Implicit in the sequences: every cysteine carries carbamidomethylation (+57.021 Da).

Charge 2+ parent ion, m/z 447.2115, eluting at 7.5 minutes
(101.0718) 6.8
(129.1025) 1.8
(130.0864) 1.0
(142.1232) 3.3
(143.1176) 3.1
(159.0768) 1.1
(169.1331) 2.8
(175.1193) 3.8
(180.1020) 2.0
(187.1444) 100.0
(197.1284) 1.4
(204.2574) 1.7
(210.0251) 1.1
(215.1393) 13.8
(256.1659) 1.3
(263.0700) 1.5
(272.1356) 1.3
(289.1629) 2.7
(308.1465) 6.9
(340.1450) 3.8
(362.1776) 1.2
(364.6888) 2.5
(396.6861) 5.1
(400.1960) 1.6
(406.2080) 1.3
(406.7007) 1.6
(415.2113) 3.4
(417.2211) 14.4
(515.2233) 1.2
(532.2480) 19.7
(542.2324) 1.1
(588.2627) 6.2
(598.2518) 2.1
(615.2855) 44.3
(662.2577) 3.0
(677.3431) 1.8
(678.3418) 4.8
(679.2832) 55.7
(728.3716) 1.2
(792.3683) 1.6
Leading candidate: TIM[Oxidation]DQNR, probability 0.65; else TLM[Oxidation]DQNR, probability 0.35
Leucine and isoleucine cannot be told apart here.
Interpreted peaks for the leading candidate:
imm. Q 101.0718
y1 175.1193
a2 187.1444
b2-18 197.1284
b2 215.1393
M[Oxidation]D internal 263.0700
y2-17 272.1356
y2 289.1629
y5-64^2+ 308.1465
y5^2+ 340.1450
b3 362.1776
y6-64^2+ 364.6888
y6^2+ 396.6861
y3-17 400.1960
p-64^2+ 415.2113
y3 417.2211
y4-17 515.2233
y4 532.2480
y5-64 615.2855
y5-17 662.2577
y5 679.2832
y6-64 728.3716
y6 792.3683

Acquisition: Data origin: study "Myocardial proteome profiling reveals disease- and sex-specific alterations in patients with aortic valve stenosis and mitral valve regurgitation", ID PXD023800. The sample was sourced from Homo sapiens. Experimental condition: run type: pooled QC; method: Q Exactive HF-X, label-free data-dependent acquisition, unfractionated. The protein sample was treated with trypsin for digestion. Fragmented using HCD.